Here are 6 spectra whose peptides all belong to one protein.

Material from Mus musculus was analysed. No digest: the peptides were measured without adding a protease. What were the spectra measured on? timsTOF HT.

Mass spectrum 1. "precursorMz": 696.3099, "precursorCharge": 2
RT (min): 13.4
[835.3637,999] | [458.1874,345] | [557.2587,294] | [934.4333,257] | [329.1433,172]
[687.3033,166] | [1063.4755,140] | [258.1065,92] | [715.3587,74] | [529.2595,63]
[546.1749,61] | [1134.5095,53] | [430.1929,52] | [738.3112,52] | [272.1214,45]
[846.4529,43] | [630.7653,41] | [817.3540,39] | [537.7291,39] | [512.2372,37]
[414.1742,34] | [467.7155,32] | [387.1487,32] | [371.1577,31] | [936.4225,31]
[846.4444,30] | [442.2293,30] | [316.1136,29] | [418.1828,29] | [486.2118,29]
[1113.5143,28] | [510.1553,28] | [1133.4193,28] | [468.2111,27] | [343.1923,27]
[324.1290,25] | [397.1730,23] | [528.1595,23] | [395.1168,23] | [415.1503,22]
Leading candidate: DAAAEVPSRDTME
Confidence: confident, 99%
Assignments:
* 258.1065 = b3
* 272.1214 = internal AAE
* 329.1433 = b4
* 418.1828 = y7²⁺
* 430.1929 = a5
* 458.1874 = b5
* 467.7155 = y8²⁺
* 529.2595 = a6
* 557.2587 = b6
* 687.3033 = prec-H2O²⁺
* 738.3112 = y6
* 817.3540 = y7-H2O
* 835.3637 = y7
* 934.4333 = y8
* 1063.4755 = y9
* 1113.5143 = b11
* 1134.5095 = y10

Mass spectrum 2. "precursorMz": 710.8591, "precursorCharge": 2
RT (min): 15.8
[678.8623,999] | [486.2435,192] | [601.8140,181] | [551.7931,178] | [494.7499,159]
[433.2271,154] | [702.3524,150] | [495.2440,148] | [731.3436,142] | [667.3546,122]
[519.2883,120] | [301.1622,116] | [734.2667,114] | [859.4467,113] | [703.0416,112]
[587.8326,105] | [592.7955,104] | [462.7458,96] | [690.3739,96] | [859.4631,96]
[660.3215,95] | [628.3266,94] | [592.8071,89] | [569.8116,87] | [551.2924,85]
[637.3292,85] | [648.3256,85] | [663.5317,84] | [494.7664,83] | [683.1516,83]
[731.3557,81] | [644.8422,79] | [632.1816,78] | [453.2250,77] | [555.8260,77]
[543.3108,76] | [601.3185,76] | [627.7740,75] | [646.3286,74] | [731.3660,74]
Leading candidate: RM[+15.9949]DQLAKELTAE
Confidence: confident, 99%
Assignments:
* 433.2271 = y4
* 486.2435 = b8-NH3²⁺
* 494.7499 = b8²⁺
* 551.2924 = b9²⁺
* 592.8071 = b10-H2O²⁺
* 601.8140 = b10²⁺
* 628.3266 = b11-H2O²⁺
* 637.3292 = b11²⁺
* 660.3215 = b5
* 667.3546 = b6-CH4SO
* 678.8623 = prec-CH4SO²⁺
* 690.3739 = y6
* 702.3524 = prec-NH3²⁺
* 731.3557 = b6
* 859.4467 = b7

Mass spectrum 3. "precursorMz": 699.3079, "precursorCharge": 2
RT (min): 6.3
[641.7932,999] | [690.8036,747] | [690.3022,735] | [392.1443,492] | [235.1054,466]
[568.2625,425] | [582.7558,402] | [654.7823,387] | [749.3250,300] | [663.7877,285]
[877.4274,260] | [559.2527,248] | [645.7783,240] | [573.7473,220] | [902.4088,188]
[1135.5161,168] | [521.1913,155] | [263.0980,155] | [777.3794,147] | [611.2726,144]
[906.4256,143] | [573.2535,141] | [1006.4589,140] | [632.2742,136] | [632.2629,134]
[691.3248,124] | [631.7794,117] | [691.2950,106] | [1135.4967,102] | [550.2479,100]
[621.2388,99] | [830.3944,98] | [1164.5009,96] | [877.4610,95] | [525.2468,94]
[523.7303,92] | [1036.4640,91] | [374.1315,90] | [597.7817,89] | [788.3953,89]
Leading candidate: DFEEKKEEEGSA
Confidence: confident, 99%
Assignments:
* 235.1054 = a2
* 263.0980 = b2
* 374.1315 = b3-H2O
* 392.1443 = b3
* 521.1913 = b4
* 559.2527 = y10-H2O²⁺
* 568.2625 = y10²⁺
* 573.7473 = b9-H2O²⁺
* 582.7558 = b9²⁺
* 611.2726 = b10²⁺
* 621.2388 = y6
* 632.2629 = b5-NH3
* 641.7932 = y11²⁺
* 645.7783 = b11-H2O²⁺
* 654.7823 = b11²⁺
* 690.3022 = prec-H2O²⁺
* 690.8036 = prec-NH3²⁺
* 749.3250 = y7
* 777.3794 = b6
* 877.4274 = y8
* 906.4256 = b7
* 1006.4589 = y9
* 1135.5161 = y10
* 1164.5009 = b9

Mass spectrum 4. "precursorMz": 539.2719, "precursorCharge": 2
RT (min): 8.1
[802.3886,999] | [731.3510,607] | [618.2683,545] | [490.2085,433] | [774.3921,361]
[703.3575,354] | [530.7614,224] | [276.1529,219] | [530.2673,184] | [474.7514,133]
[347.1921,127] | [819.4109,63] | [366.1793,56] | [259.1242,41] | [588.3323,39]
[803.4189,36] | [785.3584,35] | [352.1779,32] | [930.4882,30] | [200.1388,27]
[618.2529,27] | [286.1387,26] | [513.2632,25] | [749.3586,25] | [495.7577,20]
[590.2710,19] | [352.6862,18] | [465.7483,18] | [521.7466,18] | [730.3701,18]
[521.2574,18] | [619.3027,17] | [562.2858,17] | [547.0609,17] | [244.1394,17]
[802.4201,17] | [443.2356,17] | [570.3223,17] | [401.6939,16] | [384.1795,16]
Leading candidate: SRMDQLAKE
Confidence: confident, 99%
Assignments:
* 200.1388 = internal AK
* 244.1394 = b2
* 259.1242 = y2-NH3
* 276.1529 = y2
* 347.1921 = y3
* 352.1779 = y6²⁺
* 366.1793 = b6²⁺
* 401.6939 = b7²⁺
* 465.7483 = b8²⁺
* 490.2085 = b4
* 495.7577 = y8²⁺
* 530.2673 = prec-H2O²⁺
* 530.7614 = prec-NH3²⁺
* 570.3223 = y5-H2O
* 588.3323 = y5
* 590.2710 = a5
* 618.2683 = b5
* 703.3575 = y6
* 731.3510 = b6
* 774.3921 = a7
* 785.3584 = b7-NH3
* 802.3886 = b7
* 930.4882 = b8

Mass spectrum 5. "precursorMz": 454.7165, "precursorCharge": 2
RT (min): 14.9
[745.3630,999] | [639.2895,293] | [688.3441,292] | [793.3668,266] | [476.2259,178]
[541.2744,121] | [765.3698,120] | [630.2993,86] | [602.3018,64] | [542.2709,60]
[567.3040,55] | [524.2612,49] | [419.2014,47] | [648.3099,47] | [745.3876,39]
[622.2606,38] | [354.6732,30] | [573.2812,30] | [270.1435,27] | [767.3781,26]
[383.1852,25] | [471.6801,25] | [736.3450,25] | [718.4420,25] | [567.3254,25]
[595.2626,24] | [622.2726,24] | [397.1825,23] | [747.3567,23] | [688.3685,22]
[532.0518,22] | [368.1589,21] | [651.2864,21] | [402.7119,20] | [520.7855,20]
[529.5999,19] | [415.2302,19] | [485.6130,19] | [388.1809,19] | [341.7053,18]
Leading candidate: YGFRDPGP
Confidence: confident, 99%
Assignments:
* 270.1435 = y3
* 368.1589 = b3
* 388.1809 = b7-H2O²⁺
* 397.1825 = b7²⁺
* 419.2014 = internal FRD
* 476.2259 = internal GFRD
* 524.2612 = b4
* 541.2744 = y5
* 622.2606 = b5-NH3
* 639.2895 = b5
* 688.3441 = y6
* 736.3450 = b6
* 745.3630 = y7
* 765.3698 = a7
* 793.3668 = b7

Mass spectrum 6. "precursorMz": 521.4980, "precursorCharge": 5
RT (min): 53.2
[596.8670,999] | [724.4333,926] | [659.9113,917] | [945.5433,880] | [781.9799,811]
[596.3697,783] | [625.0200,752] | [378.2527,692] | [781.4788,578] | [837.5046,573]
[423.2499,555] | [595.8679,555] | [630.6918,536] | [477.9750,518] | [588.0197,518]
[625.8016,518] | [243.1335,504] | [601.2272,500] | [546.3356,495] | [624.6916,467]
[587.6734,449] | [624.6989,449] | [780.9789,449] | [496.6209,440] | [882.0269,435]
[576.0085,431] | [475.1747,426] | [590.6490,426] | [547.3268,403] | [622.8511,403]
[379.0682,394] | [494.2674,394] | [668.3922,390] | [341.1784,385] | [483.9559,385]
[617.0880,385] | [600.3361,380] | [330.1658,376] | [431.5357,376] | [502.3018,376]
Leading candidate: LESLSAIEAELEKVAHQLQALRR-[-0.9840]
Confidence: confident, 99%
Assignments:
* 243.1335 = b2
* 330.1658 = b3
* 378.2527 = y6²⁺
* 502.3018 = y8-NH3²⁺
* 546.3356 = y9²⁺
* 587.6734 = y15³⁺
* 595.8679 = y10²⁺
* 596.3697 = y10²⁺ 13C
* 596.8670 = y10²⁺ 13C2
* 630.6918 = y16³⁺
* 659.9113 = y11²⁺
* 668.3922 = y17³⁺
* 724.4333 = y12²⁺
* 780.9789 = y13²⁺
* 781.4788 = y13²⁺ 13C
* 781.9799 = y13²⁺ 13C2
* 945.5433 = y16²⁺

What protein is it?
Chromogranin-A (Chga, P26339).

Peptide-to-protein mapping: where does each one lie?
DAAAEVPSRDTME (139-151), SRMDQLAKE (359-367), RMDQLAKELTAE (360-371), YGFRDPGP (393-400), DFEEKKEEEGSA (420-431), LESLSAIEAELEKVAHQLQALRR (440-462).

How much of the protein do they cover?
69 of 463 residues, which is 15%.